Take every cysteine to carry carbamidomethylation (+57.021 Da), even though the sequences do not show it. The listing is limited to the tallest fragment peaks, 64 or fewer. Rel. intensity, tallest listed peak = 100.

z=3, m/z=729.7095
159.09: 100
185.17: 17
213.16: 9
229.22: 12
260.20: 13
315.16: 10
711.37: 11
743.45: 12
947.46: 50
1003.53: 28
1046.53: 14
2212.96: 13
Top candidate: LVSQVAEEVWVCDNQGILK
Est. probability: 0.60
Assigned peaks: 159.09 -> imm(W), 185.17 -> a2, 213.16 -> b2, 260.20 -> y2, 315.16 -> int(VSQ), 947.46 -> y8, 1046.53 -> y9

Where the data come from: Sample organism: Caenorhabditis elegans. Experimental condition: material: whole animals, neuronal proteins labelled by TurboID; genotype: pan-neuronal pkc-1(A160E) gain of function; pan-neuronal TurboID; time: young adult; extract: streptavidin-enriched proteins, total peptides. enzyme=trypsin. The measurements used Q Exactive HF as the mass spectrometer and HCD for fragmentation.